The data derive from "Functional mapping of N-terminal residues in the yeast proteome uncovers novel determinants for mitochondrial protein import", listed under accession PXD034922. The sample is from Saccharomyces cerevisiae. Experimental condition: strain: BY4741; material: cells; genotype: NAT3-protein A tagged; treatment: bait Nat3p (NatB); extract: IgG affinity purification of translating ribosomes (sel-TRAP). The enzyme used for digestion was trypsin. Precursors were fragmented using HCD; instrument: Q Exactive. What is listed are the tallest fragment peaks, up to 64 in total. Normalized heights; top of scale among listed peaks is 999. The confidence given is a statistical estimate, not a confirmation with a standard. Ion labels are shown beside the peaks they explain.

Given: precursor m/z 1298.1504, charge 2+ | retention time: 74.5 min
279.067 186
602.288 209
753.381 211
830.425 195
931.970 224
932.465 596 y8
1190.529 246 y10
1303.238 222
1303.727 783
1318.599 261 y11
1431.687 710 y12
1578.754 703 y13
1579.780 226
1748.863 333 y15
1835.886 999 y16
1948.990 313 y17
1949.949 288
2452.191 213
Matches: {"FANNSLLSGIFLQEEENNESIVK": "90%"}
Mods: none
Calculated mass: 2594.2864 Da
Mass error: -0.1 ppm
Matched intensity: 60%
Protein's organism: Saccharomyces cerevisiae
Measured neutral mass: 2594.286 Da